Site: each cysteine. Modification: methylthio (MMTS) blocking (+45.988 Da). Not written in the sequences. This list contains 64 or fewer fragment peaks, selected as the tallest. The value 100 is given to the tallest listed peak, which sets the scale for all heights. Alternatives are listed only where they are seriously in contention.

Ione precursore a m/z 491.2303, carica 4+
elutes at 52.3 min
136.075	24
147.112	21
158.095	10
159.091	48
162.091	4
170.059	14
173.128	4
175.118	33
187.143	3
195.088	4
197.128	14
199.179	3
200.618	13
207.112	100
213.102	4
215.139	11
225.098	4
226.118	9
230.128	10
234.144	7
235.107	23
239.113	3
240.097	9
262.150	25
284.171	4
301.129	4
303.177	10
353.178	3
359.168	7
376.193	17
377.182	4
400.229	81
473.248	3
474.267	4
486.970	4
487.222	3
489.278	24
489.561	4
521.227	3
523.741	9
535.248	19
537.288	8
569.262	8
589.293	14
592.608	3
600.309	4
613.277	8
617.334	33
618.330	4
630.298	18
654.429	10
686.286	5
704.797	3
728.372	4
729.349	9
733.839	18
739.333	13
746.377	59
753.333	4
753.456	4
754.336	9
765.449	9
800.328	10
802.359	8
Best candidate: WATHGRPEQVNCHPQR
Certainty: 0.99
Mods: only the fixed ones
Formula: C82H124N30O23S2
Error: +1.2 ppm
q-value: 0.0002
Measured neutral mass: 1960.892 Da
Order not shown by the fragments: A2-T3, G5-V10
Identified fragments:
* 175.118 = y_1
* 303.177 = y_2
* 400.229 = y_3
* 200.618 = y_3²⁺
* 537.288 = y_4
* 686.286 = y_5
* 800.328 = y_6
* 733.839 = y_12²⁺
* 489.561 = y_12³⁺
* 535.248 = y_13³⁺
* 592.608 = y_15³⁺
* 359.168 = b_3
* 523.741 = b_9-NH3²⁺
* 630.298 = b_11-NH3²⁺
* 704.797 = b_12-NH3²⁺
* 230.128 = a_2
* 486.970 = precursor-NH3⁴⁺
* 159.091 = Imm-W
* 487.222 = precursor-NH3⁴⁺ iso1

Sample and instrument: This one is from Saccharomyces cerevisiae. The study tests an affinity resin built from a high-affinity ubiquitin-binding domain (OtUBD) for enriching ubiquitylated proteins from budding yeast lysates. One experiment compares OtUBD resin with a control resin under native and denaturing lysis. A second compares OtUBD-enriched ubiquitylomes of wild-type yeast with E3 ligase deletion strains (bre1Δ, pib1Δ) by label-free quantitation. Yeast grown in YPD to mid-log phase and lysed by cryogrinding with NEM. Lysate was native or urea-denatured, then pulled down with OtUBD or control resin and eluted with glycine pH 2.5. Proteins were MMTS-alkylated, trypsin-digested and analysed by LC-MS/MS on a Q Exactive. Conditions of this sample: material: whole cell lysate, affinity pulldown eluate; medium: YPD; time: mid-exponential phase. Proteolysis was carried out with trypsin. MS/MS acquired on Q Exactive.